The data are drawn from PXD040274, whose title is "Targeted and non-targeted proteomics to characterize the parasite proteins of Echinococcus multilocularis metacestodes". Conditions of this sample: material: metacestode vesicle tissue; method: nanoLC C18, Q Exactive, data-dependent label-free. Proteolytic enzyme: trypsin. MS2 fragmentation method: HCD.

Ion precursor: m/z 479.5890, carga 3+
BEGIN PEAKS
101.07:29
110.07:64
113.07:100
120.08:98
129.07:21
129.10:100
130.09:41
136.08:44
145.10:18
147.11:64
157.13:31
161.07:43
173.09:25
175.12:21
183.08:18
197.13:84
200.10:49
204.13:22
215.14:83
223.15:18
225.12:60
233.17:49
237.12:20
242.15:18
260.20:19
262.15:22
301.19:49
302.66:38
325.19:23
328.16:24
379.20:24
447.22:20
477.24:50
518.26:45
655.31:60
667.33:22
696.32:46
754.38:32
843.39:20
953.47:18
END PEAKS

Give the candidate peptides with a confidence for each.
ELGAIAQVHAENGK
Probability: 0.99

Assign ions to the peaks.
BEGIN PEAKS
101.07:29 imm(Q)
110.07:64 imm(H)
113.07:100 n/a
120.08:98 n/a
129.07:21 n/a
129.10:100 y1-H2O
130.09:41 y1-NH3
136.08:44 n/a
145.10:18 n/a
147.11:64 y1
157.13:31 n/a
161.07:43 n/a
173.09:25 n/a
175.12:21 n/a
183.08:18 n/a
197.13:84 n/a
200.10:49 n/a
204.13:22 y2
215.14:83 a2
223.15:18 n/a
225.12:60 b2-H2O
233.17:49 n/a
237.12:20 n/a
242.15:18 int. LGA
260.20:19 n/a
262.15:22 n/a
301.19:49 n/a
302.66:38 n/a
325.19:23 n/a
328.16:24 y6++
379.20:24 n/a
447.22:20 y4
477.24:50 y9++
518.26:45 y5
655.31:60 y6
667.33:22 n/a
696.32:46 n/a
754.38:32 y7
843.39:20 n/a
953.47:18 y9
END PEAKS

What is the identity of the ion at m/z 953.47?
It is y9 at m/z 953.47: the last 9 residues (AQVHAENGK), charge 1+.

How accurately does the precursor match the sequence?
m/z calculated: 479.5879. Resulting error: +2.2 ppm.

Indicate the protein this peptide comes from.
dihydropyrimidinase (EmuJ_000953400, A0A068YBB3), residues 197 to 210.

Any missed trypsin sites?
No missed sites.